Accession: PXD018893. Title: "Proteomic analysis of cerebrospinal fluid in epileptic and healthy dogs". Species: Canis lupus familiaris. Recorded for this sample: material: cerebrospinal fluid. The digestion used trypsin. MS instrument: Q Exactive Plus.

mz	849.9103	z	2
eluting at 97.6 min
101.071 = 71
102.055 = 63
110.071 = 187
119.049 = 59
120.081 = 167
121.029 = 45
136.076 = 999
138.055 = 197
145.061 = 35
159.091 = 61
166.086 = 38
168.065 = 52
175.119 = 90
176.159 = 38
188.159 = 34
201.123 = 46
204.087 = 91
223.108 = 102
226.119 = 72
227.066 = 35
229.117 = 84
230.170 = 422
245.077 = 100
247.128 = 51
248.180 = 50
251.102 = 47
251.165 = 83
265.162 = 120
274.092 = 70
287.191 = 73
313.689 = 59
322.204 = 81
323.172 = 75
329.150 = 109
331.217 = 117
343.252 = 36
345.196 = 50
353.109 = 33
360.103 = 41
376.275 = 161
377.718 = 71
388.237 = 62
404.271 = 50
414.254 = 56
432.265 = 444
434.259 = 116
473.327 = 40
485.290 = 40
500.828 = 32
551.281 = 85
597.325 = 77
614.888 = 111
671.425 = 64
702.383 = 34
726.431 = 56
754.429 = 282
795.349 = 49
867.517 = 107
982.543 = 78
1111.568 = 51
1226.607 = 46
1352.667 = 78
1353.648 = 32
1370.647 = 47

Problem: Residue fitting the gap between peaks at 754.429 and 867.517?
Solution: The observed gap, 113.088, agrees with the residue mass of leucine or isoleucine (L/I), 113.084.

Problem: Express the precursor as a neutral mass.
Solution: The value is 1697.806 Da, the product of (m/z − 1.00728) and 2.

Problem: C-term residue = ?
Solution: Phenylalanine, written F.

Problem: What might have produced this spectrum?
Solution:
- (+229.16)-TTPPQLDEDGSYF [99%]

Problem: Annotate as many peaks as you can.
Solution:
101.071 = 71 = Q immonium
102.055 = 63 = E immonium
110.071 = 187 = ?
119.049 = 59 = ?
120.081 = 167 = F immonium
121.029 = 45 = ?
136.076 = 999 = Y immonium
138.055 = 197 = ?
145.061 = 35 = internal-GS
159.091 = 61 = ?
166.086 = 38 = y1
168.065 = 52 = ?
175.119 = 90 = ?
176.159 = 38 = ?
188.159 = 34 = ?
201.123 = 46 = internal-LD-CO
204.087 = 91 = ?
223.108 = 102 = internal-SY-CO
226.119 = 72 = internal-PQ
227.066 = 35 = internal-DE-H2O
229.117 = 84 = internal-LD
230.170 = 422 = whole tag
245.077 = 100 = internal-DE
247.128 = 51 = ?
248.180 = 50 = ?
251.102 = 47 = internal-SY
251.165 = 83 = ?
265.162 = 120 = ?
274.092 = 70 = ?
287.191 = 73 = ?
313.689 = 59 = ?
322.204 = 81 = ?
323.172 = 75 = internal-PPQ
329.150 = 109 = y2
331.217 = 117 = b1
343.252 = 36 = ?
345.196 = 50 = ?
353.109 = 33 = ?
360.103 = 41 = internal-DED
376.275 = 161 = ?
377.718 = 71 = ?
388.237 = 62 = ?
404.271 = 50 = a2
414.254 = 56 = b2-H2O
432.265 = 444 = b2
434.259 = 116 = ?
473.327 = 40 = ?
485.290 = 40 = ?
500.828 = 32 = ?
551.281 = 85 = internal-PPQLD
597.325 = 77 = ?
614.888 = 111 = ?
671.425 = 64 = ?
702.383 = 34 = ?
726.431 = 56 = a5
754.429 = 282 = b5
795.349 = 49 = ?
867.517 = 107 = b6
982.543 = 78 = b7
1111.568 = 51 = b8
1226.607 = 46 = b9
1352.667 = 78 = b11-H2O
1353.648 = 32 = b11-NH3
1370.647 = 47 = b11

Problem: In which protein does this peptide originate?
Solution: Ig-like domain-containing protein (A0A8C0M9A5), residues 478 to 490; number of other genes with the same peptide: 11.

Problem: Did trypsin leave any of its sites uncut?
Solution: No site was missed.